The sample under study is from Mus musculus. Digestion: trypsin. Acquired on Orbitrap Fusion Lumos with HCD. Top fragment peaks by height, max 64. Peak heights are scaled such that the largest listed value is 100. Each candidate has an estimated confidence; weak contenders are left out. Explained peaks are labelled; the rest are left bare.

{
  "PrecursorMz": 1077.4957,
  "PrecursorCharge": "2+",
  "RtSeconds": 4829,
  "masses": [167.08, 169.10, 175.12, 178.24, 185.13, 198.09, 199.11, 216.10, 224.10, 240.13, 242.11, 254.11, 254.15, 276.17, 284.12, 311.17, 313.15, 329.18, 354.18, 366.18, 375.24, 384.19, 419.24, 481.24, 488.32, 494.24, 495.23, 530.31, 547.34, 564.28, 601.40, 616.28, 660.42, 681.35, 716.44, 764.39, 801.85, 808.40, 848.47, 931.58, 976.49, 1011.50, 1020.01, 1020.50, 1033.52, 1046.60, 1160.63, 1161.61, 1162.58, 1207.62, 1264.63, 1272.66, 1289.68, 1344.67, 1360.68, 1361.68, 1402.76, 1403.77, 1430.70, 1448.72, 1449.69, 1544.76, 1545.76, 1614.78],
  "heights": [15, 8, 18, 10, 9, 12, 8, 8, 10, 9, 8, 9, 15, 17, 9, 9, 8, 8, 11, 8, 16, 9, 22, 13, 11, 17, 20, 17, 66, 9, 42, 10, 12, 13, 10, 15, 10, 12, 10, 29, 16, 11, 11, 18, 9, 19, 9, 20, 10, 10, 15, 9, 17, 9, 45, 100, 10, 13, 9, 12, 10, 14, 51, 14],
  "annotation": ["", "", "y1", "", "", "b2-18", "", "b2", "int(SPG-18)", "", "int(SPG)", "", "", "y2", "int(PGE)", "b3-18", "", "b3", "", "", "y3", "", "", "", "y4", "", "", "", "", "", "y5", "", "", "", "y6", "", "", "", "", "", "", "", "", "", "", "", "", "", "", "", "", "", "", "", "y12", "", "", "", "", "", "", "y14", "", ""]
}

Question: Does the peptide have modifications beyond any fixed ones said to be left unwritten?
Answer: Reportable modification: yes; phosphorylation on S5.

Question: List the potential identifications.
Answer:
#1 QSLNS[+79.9663]PSPGETEMDLLVTR (confidence 95%)

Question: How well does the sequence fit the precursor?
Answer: Calc. m/z 1077.4929, error +2.6 ppm.

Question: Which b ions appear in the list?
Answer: b2 and b3.

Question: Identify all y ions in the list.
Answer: y1, y2, y3, y4, y5, y6, y12 and y14.

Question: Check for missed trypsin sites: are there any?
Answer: No missed cleavages.